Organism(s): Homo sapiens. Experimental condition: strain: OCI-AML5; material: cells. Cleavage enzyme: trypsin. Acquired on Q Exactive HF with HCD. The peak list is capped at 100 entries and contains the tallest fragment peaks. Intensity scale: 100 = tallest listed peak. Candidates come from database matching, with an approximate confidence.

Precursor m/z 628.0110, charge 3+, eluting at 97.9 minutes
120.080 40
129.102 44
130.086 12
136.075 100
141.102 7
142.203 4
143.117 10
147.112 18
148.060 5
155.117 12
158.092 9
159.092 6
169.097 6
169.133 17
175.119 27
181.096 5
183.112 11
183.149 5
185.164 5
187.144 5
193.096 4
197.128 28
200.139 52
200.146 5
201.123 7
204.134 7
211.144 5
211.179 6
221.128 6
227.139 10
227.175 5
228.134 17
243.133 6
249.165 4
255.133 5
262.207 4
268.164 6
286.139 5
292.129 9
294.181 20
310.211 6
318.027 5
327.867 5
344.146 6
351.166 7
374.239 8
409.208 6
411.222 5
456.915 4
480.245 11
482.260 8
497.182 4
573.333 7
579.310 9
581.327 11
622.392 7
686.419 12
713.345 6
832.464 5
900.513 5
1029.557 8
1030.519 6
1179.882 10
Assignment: [Delta:H(2)C(2)]-LGIKPSINYYQVADFK (fairly high)
Theoretical neutral mass: 1881.0036 Da; Explained intensity: 45%; Backbone bonds with an ion: 8 of 15; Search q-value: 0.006; Protein's organism: Homo sapiens; Residues whose order the peaks leave open: L1-G2, K4-S6, I7-Q11
Fragment assignments:
mz,ion
136.075,immonium Y
129.102,y1-H2O
120.080,immonium F
197.128,b2
294.181,y2
147.112,y1
169.133,a2
130.086,y1-NH3
480.245,y4
579.310,y5
622.392,b6
310.211,b3
409.208,y3
211.144,b4-NH3(2+)
286.139,int. VAD